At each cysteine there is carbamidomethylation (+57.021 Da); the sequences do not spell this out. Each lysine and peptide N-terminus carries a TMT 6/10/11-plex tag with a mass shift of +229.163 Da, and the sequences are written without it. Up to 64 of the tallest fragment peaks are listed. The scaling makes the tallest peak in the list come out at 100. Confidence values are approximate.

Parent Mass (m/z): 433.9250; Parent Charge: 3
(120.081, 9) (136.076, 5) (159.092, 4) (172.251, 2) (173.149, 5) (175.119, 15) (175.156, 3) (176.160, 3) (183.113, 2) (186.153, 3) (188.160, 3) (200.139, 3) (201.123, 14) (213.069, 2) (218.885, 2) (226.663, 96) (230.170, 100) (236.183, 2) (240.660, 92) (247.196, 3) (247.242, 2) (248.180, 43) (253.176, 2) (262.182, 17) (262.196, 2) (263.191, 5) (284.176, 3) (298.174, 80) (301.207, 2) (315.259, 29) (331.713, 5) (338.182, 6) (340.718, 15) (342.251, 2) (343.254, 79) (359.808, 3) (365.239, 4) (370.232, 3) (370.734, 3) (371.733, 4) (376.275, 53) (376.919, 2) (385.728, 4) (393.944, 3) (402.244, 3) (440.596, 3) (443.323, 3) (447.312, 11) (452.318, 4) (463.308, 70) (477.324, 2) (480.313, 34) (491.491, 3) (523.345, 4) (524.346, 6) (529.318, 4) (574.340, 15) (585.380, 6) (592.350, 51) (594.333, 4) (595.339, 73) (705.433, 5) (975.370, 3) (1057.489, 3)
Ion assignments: y1 +K at 376.275, y2 +S at 463.308, y3 +E at 592.350, y4 +I at 705.433, b1 +L at 343.254, b2 +H at 480.313, b2++ at 240.660, b3 +D at 595.339, b3++ at 298.174, y3-H2O at 574.340, a1 at 315.259, a2 at 452.318, tag ion at 230.170
Possible identities:
- LHDIESK - 90%
Mods: only the fixed ones | Elemental formula: C52[13C]8H100N12[15N]2O17 | Calculated mass: 1298.7600 Da | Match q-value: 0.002 | Protein: Nitric oxide synthase 3 (NOS3, P29474) | Protein positions: 1029-1035 | Organism: Homo sapiens | Neutral mass: 1298.753 Da | Residues whose order the peaks leave open: none

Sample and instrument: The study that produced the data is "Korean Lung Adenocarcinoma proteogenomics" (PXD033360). The sample under study is from Homo sapiens. For digestion, trypsin was used. MS/MS on Q Exactive, fragmentation by HCD.